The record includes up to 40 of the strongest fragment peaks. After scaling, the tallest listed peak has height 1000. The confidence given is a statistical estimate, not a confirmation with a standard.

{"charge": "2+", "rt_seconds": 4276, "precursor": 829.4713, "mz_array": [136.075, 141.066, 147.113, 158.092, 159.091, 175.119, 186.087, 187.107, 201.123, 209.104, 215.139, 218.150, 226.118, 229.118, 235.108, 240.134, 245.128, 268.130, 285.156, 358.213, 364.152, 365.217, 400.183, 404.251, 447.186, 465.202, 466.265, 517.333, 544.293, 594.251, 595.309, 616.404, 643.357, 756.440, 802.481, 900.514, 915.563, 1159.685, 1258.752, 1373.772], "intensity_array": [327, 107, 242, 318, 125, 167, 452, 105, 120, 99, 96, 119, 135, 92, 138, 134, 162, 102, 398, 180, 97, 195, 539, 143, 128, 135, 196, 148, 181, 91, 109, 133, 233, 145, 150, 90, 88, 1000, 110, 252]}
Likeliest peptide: NAVDVPFLWVISGIK
Chance of being right: 99%
Other contenders: n/a
PTMs: none; Theoretical neutral mass: 1656.9239 Da; Cleavages seen: 10 of 14; Order not fixed by the main ion series: N1-A2, P6-F7, S12-I14
Fragment annotation: y10 1159.685, b4 400.183, b2 186.087, b3 285.156, a2 158.092, y12 1373.772, y1 147.113, internal-PFLWV 643.357, internal-PFLW 544.293, internal-PFL 358.213, internal-PF 245.128, y7 802.481, y5 517.333, internal-PFLWVI 756.440, y4 404.251, y6 616.404, imm. W 159.091, internal-IS 201.123, y11 1258.752, b3-NH3 268.130, y8 915.563

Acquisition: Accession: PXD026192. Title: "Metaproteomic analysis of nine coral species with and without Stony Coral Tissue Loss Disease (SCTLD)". Sample details: organism: Pseudodiploria clivosa; material: coral nubbin (tissue with skeleton). The protease here was trypsin. Instrument = Orbitrap Fusion Lumos.